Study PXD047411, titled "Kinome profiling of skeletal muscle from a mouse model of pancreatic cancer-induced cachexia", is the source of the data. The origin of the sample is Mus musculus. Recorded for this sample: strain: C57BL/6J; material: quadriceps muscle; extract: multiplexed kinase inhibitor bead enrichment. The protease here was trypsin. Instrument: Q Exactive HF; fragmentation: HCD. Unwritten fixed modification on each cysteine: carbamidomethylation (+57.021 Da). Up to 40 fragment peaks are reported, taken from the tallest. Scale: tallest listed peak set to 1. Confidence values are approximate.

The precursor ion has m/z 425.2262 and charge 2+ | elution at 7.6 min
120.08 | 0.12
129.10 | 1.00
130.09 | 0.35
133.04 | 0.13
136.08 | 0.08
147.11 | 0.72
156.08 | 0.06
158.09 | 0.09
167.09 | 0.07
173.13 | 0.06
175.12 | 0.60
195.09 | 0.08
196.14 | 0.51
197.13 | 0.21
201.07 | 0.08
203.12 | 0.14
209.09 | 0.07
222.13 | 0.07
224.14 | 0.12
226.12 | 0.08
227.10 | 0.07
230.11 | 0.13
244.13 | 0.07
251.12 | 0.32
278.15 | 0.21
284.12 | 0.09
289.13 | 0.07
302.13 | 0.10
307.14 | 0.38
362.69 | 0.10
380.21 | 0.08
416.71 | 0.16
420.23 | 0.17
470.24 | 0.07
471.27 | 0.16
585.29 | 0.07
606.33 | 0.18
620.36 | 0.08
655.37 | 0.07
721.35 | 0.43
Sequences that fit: {"KDSVLCK": "secure"}
PTMs: only the fixed ones | Chemical formula: C35H64N10O12S | Matched intensity: 52% | From protein: Titin (Ttn, A2ASS6) | Protein positions: 16604-16610 | Neutral mass: 848.438 Da
Peak annotations:
- y1-18, 129.10
- y1-17, 130.09
- immonium C(cam), 133.04
- y1, 147.11
- b2-18, 226.12
- b2-17, 227.10
- b2, 244.13
- int DSV-18, 284.12
- y2-18, 289.13
- int DSV, 302.13
- y2, 307.14
- p-17^2+, 416.71
- y3, 420.23
- y5, 606.33
- y6, 721.35